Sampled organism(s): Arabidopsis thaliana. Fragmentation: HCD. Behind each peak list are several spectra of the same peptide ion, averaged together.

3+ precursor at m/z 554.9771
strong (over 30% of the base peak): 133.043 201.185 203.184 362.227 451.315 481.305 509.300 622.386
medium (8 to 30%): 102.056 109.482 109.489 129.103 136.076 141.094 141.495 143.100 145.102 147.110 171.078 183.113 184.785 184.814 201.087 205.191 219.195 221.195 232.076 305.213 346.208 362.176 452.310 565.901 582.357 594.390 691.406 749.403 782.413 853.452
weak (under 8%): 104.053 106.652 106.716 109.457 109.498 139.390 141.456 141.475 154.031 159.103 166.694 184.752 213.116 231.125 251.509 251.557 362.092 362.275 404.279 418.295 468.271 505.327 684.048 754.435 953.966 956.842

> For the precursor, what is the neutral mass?
Taking the proton mass 1.00728 off the m/z and then multiplying by 3 gives 1661.909 Da.

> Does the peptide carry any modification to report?
Yes. Modification entry: an iTRAQ 8-plex tag on the N-terminus, carbamidomethylation on C4 and an iTRAQ 8-plex tag on K9.

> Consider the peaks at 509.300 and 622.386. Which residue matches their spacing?
Difference 113.086, in line with leucine or isoleucine (L/I) (residue mass 113.084).

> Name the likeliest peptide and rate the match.
1) [+304.2054]-GFIC[+57.0215]AEVMK[+304.2054] (99%)

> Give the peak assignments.
509.300 (b2) | 451.315 (y1) | 481.305 (a2) | 622.386 (b3) | 133.043 (immonium C(cam)) | 102.056 (immonium E) | 582.357 (y2) | 782.413 (b4) | 594.390 (a3) | 305.213 (tag ion) | 853.452 (b5) | 452.310 (y1 isotope) | 104.053 (immonium M)

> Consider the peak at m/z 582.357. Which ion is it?
The annotation at m/z 582.357 is y2, which stands for the last 2 residues (MK), charge 1+.